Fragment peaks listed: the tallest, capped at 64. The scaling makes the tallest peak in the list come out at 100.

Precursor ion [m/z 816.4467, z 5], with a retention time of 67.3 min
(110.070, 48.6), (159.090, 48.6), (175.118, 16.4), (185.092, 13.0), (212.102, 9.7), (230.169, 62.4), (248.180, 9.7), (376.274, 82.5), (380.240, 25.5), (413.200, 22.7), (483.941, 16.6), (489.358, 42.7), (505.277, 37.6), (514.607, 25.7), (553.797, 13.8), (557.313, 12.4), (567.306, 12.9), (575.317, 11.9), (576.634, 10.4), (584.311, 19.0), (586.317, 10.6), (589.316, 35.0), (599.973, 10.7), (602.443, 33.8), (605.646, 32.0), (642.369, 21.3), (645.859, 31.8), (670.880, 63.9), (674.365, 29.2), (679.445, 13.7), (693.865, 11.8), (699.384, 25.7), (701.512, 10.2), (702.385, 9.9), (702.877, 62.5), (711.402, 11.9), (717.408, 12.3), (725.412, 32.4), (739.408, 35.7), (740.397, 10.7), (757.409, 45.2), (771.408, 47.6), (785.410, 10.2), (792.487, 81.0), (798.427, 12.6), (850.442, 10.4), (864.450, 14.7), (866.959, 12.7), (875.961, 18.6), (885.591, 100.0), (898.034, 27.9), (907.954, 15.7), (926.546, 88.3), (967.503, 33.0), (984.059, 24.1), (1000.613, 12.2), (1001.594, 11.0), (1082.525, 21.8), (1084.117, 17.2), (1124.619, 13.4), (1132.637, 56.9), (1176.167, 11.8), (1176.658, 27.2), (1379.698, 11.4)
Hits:
#1 (tmt)-GK(tmt)DEAM(ox)AIGGHWSPSLDGPNPEK(tmt)DPSVLIK(tmt) 0.99
Matched intensity: 69%
Bonds covered: 21 of 29
Source protein: Cell division cycle and apoptosis regulator protein 1 (Ccar1, Q8CH18)
Taxon: Mus musculus
Observed mass: 4077.197 Da
Residues the ladder does not order: G1-D3, E4-M6, S15-L16, P19-N20, P21-E22, P25-S26
Peak assignments: 376.27: y1; 489.36: y2; 602.44: y3; 701.51: y4; 885.59: y6; 1000.61: y7; 679.45: y8^2; 792.49: y10^2; 898.03: y12^2; 926.55: y13^2; 984.06: y14^2; 1084.12: y16^2; 1132.64: y17^2; 1176.17: y18^2; 380.24: b3^2; 553.80: b6^2; 589.32: b7^2; 645.86: b8^2; 674.37: b9^2; 702.88: b10^2; 771.41: b11^2; 514.61: b11^3; 864.45: b12^2; 576.63: b12^3; 907.95: b13^2; 605.65: b13^3; 693.87: b10-H2O^2; 185.09: internal-SP; 212.10: internal-PN; 413.20: internal-PSLD; 699.38: internal-PEK(tmt)D; 110.07: H immonium; 159.09: W immonium; 230.17: intact tag; 1176.66: y18^2 13C

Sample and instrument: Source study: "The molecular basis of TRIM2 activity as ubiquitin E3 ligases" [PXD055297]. Organisms in this study: Homo sapiens and Mus musculus. Sample details: method: TMT isobaric labelling, high pH reversed-phase fractionation, nanoLC-MS/MS DDA; fraction: fraction 3. The protein sample was treated with trypsin for digestion. Fragmentation was carried out by HCD.